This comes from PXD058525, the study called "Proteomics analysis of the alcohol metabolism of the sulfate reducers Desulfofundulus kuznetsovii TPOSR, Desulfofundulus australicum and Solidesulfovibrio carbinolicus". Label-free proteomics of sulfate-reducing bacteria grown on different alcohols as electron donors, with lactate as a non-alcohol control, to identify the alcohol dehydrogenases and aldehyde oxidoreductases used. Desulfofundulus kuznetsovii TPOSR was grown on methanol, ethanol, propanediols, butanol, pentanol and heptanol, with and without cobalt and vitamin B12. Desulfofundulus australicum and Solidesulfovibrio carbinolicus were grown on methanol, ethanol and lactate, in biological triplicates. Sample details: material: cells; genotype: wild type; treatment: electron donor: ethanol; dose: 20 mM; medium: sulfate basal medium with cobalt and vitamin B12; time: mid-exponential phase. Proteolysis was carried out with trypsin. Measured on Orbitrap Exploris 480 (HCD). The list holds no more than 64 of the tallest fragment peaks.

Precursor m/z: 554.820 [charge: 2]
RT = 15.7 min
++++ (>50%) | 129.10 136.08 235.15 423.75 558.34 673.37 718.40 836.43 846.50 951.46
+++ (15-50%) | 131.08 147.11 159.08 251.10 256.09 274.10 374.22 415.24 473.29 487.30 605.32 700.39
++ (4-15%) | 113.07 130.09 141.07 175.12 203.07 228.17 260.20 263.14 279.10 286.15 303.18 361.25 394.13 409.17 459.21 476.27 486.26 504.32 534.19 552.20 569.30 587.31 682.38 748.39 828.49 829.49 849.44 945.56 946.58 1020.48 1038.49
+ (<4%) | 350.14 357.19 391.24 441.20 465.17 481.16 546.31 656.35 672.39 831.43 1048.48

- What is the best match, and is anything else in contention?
  1) YVKLEDTIK (0.99)

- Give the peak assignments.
  129.10: y1-H2O+ | 130.09: y1-NH3+ | 136.08: immonium Y | 147.11: y1+ | 228.17: int(VK) | 235.15: a2+ | 260.20: y2+ | 263.14: b2+ | 361.25: y3+ | 391.24: b3+ | 415.24: y7-NH3++ | 423.75: y7++ | 459.21: int(LEDT) | 473.29: y8++ | 476.27: y4+ | 486.26: int(KLED) | 504.32: b4+ | 546.31: p-NH3++ | 587.31: y5-H2O+ | 605.32: y5+ | 700.39: y6-H2O+ | 718.40: y6+ | 748.39: b6+ | 828.49: y7-H2O+ | 829.49: y7-H2O+ 13C | 831.43: b7-H2O+ | 846.50: y7+ | 849.44: b7+ | 945.56: y8+
Likely interfering peptide: ASDYDALAQR, 2+, precursor 555.27. Ions: 159.08: b2+ | 175.12: y1+ | 274.10: b3+ | 303.18: y2+ | 374.22: y3+ | 487.30: y4+ | 552.20: b5+ | 558.34: y5+ | 673.37: y6+ | 836.43: y7+ | 951.46: y8+ | 1038.49: y9+